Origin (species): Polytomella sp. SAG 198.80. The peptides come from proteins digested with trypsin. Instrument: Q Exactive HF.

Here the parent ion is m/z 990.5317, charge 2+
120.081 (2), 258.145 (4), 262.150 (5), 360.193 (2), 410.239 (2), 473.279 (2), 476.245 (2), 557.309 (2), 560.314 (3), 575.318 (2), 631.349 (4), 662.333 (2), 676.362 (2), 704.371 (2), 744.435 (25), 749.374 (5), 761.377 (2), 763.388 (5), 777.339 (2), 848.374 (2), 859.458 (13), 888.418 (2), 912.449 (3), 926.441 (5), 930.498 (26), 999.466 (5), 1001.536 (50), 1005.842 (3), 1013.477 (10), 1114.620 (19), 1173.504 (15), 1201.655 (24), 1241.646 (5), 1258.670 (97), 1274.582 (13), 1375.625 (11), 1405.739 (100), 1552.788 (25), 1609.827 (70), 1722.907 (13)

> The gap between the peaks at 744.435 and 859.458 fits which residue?
gap=115.023; residue=aspartate (D); residue mass=115.027

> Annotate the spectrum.
473.279 -> y4, 560.314 -> y5, 631.349 -> y6, 744.435 -> y7, 859.458 -> y8, 930.498 -> y9, 1001.536 -> y10, 1114.620 -> y11, 1201.655 -> y12, 1258.670 -> y13, 1405.739 -> y14, 1609.827 -> y16, 1722.907 -> y17, 258.145 -> b3, 575.318 -> b6, 1241.646 -> y13-NH3, 410.239 -> b5-H2O, 557.309 -> b6-H2O, 704.371 -> b7-H2O, 120.081 -> imm(F)

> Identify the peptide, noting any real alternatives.
  SAVLGFFGSLAADLASNALR (confident)

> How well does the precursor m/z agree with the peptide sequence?
Compared with the calculated m/z (990.5311), the error amounts to +0.6 ppm.

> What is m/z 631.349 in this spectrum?
What appears at m/z 631.349 is y6, namely the last 6 residues (ASNALR), charge 1+.